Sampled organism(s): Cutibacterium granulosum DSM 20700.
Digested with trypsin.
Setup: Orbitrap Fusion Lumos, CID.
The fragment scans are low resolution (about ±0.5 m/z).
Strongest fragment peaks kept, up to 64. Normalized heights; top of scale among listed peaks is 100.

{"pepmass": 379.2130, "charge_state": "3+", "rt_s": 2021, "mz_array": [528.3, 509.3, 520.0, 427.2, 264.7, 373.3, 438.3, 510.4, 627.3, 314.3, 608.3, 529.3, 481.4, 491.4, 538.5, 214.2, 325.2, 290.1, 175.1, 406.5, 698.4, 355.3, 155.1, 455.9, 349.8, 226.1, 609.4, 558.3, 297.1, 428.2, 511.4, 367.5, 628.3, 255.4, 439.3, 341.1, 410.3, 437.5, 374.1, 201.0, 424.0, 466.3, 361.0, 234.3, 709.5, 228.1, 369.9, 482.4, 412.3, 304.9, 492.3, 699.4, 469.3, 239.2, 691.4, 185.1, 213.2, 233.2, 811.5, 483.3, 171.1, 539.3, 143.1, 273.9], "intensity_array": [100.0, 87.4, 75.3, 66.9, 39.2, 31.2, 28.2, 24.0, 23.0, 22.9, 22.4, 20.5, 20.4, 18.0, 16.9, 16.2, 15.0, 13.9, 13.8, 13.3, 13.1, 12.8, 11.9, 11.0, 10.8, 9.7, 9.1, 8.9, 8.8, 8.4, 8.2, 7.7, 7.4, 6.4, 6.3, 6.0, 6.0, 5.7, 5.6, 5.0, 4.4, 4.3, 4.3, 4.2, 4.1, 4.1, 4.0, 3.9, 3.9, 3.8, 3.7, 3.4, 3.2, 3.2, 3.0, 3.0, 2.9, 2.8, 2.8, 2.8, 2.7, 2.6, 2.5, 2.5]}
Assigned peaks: 175.1: y1, 290.1: y2, 427.2: y3, 214.2: y3²⁺, 528.3: y4, 264.7: y4²⁺, 627.3: y5, 314.3: y5²⁺, 698.4: y6, 349.8: y6²⁺, 811.5: y7, 406.5: y7²⁺, 455.9: y8²⁺, 491.4: y9²⁺, 520.0: y10²⁺, 155.1: b2, 226.1: b3, 325.2: b4, 438.3: b5, 509.3: b6, 608.3: b7, 709.5: b8, 355.3: b8²⁺, 481.4: b10²⁺, 691.4: b8-H2O, 373.3: p-H2O³⁺, 428.2: y3 iso1, 439.3: b5 iso1, 510.4: b6 iso1, 529.3: y4 iso1, 609.4: b7 iso1, 628.3: y5 iso1, 699.4: y6 iso1
Top candidate: PGAVLAVTHDR
Confidence: 99%
Runners-up: none found
Molecular formula: C49H82N16O15; Theoretical neutral mass: 1134.6146 Da; Protein match: Energy-dependent translational throttle protein EttA (ettA, U1F9B2); Observed mass: 1134.617 Da